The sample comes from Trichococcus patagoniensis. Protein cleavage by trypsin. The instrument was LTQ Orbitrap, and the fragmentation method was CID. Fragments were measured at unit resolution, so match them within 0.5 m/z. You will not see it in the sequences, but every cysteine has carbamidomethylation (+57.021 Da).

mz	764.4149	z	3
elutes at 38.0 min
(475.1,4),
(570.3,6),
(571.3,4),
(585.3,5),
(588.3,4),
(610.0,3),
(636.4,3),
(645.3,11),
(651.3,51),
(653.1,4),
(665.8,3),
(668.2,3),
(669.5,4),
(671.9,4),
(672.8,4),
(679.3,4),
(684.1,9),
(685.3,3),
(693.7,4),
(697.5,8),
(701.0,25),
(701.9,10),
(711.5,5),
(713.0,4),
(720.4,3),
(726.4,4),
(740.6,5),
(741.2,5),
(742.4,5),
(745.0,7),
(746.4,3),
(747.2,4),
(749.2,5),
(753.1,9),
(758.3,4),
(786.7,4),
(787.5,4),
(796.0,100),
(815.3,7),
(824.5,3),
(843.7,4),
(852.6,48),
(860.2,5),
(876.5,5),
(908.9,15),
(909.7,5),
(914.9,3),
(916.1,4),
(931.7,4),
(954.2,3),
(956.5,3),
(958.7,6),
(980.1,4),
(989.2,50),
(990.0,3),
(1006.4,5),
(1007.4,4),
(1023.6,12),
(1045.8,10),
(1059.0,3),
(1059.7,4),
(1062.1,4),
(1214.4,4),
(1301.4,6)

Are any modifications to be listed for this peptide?
Negative.

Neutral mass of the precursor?
A neutral mass of 2290.223 Da follows from (m/z − 1.00728) × 3.

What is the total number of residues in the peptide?
22 amino acid residues.

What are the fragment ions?
645.3 -> y(6), 796.0 -> y(16)++, 908.9 -> y(18)++, 989.2 -> y(19)++, 1045.8 -> y(20)++, 475.1 -> b(4), 956.5 -> b(9), 1023.6 -> b(20)++, 852.6 -> y(17)++ or b(17)++

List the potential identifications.
SNICLIGPTGSGKTFLGQTLAR
Estimated probability: 99%

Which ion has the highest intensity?
Peak m/z 796.0 -> y(16)++: the last 16 residues (GPTGSGKTFLGQTLAR), charge 2+.

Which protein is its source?
ATP-dependent Clp protease ATP-binding subunit ClpX (clpX, A0A2T5ILN0), residues 112 to 133.

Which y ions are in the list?
y6, y16, y18, y19 and y20.